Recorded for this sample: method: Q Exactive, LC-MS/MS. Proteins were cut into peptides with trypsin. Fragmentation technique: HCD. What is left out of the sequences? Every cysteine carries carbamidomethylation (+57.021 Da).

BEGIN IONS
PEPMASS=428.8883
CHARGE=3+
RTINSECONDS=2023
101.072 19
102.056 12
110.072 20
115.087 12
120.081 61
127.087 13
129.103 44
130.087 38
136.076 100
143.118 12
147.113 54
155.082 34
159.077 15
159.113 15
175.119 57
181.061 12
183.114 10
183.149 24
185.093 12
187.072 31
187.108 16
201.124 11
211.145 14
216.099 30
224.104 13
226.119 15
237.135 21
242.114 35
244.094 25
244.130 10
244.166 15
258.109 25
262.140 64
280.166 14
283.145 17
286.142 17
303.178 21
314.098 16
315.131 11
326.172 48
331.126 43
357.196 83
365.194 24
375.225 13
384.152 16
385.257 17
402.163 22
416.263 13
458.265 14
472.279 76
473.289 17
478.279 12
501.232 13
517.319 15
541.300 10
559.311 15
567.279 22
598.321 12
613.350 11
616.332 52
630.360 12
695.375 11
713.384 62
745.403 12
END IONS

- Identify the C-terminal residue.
  K, that is, lysine.

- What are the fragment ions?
  147.113 y1, 262.140 y2, 375.225 y3, 472.279 y4, 559.311 y5, 616.332 y6, 713.384 y7, 357.196 y7 2+, 187.108 b2, 501.232 b5, 129.103 y1-H2O, 130.087 y1-NH3, 244.130 y2-H2O, 541.300 y5-H2O, 598.321 y6-H2O, 695.375 y7-H2O, 159.113 a2, 224.104 int(PGS-H2O), 226.119 int(APG), 242.114 int(PGS), 258.109 int(DAA), 315.131 int(QDA), 326.172 int(PLD), 331.126 int(SQD), 402.163 int(SQDA), 567.279 int(PGSPLD), 101.072 immonium Q

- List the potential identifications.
  VSQDAAPGSPLDK (0.99)

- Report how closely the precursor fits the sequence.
  Calculated m/z: 428.8859; error: +5.7 ppm.